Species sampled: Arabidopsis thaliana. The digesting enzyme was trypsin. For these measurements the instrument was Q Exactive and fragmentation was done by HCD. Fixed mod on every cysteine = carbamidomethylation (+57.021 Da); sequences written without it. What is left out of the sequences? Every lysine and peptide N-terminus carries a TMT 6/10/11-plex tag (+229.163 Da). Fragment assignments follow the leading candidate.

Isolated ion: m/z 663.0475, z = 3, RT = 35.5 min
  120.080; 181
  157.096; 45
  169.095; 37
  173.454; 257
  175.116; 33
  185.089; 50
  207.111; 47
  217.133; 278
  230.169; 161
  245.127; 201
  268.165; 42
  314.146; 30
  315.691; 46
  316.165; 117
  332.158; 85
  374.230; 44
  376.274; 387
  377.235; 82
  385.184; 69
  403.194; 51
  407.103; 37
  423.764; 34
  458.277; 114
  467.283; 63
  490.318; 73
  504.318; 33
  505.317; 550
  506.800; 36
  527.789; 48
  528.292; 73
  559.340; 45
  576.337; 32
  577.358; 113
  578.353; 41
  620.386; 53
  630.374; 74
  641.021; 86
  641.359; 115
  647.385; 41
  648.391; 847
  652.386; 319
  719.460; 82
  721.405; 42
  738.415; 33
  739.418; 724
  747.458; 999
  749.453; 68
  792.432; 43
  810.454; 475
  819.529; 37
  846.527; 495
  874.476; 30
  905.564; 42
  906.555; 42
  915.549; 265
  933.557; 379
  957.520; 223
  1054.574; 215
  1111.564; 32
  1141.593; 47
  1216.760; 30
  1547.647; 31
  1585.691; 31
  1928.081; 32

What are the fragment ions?
b5 747.458; b4 648.391; y4 739.418; y2 505.317; b6 846.527; y5 810.454; y1 376.274; b7 933.557; y3 652.386; internal-PF-CO 217.133; b7-H2O 915.549; y6 957.520; y7 1054.574; internal-PF 245.127; immonium F 120.080; intact tag 230.169; internal-PFA 316.165; b3 577.358; internal-SPF 332.158; b1 377.235; a5 719.460; b4-H2O 630.374; b2 490.318; internal-SPFA 403.194; y7^2 527.789; y8 1141.593; b3-H2O 559.340; a7 905.564; y4-H2O 721.405

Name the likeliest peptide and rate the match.
FISAVVSPFASFEK - 0.99

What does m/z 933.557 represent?
m/z: 933.557 | Ion: b7 | Description: the first 7 residues (FISAVVS), charge 1+